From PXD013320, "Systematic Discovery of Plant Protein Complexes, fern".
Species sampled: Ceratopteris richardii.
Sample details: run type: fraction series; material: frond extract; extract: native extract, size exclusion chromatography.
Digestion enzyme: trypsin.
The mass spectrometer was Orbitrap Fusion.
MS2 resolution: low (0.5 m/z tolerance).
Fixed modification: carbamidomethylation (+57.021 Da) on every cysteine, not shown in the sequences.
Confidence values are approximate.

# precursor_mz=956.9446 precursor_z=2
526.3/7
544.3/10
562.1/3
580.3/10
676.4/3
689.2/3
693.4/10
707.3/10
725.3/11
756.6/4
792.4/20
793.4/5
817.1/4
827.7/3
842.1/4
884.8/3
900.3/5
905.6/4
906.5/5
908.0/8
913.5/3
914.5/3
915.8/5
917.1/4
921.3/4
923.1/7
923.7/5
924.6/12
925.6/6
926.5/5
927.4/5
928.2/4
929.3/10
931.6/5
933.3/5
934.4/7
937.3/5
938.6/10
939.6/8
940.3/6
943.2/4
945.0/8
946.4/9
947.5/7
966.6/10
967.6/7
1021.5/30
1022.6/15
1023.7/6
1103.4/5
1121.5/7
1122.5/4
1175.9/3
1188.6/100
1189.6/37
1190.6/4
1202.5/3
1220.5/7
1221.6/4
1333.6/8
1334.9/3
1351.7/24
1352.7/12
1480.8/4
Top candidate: EESSEYPEGIVIEEFR
Certainty: 99%
Modified residues: none
Chemical formula: C84H125N19O32
Theoretical neutral mass: 1911.8738 Da
Share of listed intensity explained: 53%
Backbone bonds with an ion: 7 of 15
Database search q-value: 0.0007
Protein match: GrpE protein homolog (KP509_14G065300, A0A8T2TDV4)
Residues: 257-272
Taxon: Ceratopteris richardii
Stretches of unproven order: E1-S4, P7-G9, E13-R16
Fragment assignments: 1188.6 = y10; 1189.6 = y10 isotope; 1351.7 = y11; 792.4 = y6; 1352.7 = y11 isotope; 725.3 = b6; 707.3 = b6-H2O; 693.4 = y5; 544.3 = b5-H2O; 580.3 = y4; 1333.6 = b12; 1121.5 = b10; 1220.5 = b11; 793.4 = y6 isotope; 1103.4 = b10-H2O; 933.3 = b8-H2O; 905.6 = y7; 1122.5 = b10 isotope; 1480.8 = y12; 1221.6 = b11 isotope; 562.1 = b5; 1202.5 = b11-H2O